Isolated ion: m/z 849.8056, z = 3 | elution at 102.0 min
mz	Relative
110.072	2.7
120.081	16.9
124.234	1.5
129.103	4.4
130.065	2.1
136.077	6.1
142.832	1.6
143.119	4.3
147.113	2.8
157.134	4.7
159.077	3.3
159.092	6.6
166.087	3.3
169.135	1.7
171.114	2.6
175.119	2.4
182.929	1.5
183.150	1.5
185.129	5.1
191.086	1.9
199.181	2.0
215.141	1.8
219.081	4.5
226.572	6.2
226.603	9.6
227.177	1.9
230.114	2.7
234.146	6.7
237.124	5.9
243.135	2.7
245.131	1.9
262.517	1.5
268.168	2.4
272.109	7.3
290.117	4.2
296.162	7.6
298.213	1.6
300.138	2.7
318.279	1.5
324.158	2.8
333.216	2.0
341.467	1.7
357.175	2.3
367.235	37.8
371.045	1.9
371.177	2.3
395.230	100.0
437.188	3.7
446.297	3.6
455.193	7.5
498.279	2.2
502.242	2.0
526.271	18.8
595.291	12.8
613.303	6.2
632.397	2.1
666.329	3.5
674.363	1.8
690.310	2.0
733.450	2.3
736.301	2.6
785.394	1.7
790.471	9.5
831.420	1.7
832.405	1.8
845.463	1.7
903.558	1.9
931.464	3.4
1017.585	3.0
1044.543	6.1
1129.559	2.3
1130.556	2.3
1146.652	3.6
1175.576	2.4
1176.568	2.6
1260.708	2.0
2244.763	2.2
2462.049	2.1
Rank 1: ALLGSMTEQIMLLENIGTSVLVSK (confidence 99%)
Explained intensity: 17%
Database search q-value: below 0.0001
Peaks accounted for:
- 147.113: y1 +K
- 234.146: y2 +S
- 333.216: y3 +V
- 446.297: y4 +L
- 632.397: y6 +SV
- 733.450: y7 +T
- 790.471: y8 +G
- 903.558: y9 +I
- 1017.585: y10 +N
- 1146.652: y11 +E
- 185.129: b2 +AL
- 298.213: b3 +L
- 674.363: b7
- 931.464: b9 +EQ
- 1044.543: b10 +I
- 1175.576: b11 +M
- 129.103: y1-H2O
- 215.141: y4-NH3 2+
- 785.394: b8-H2O
- 157.134: a2

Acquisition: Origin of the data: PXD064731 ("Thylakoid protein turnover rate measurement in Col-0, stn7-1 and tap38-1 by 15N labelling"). Species: Arabidopsis thaliana. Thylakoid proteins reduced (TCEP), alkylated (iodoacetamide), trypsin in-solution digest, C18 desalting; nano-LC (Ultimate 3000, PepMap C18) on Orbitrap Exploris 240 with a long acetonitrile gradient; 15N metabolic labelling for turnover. Recorded for this sample: strain: Col-0; genotype: wild type; treatment: 15N metabolic labelling. The digest was prepared with trypsin. Fragmentation was carried out by HCD, with Orbitrap Exploris 240 as the instrument.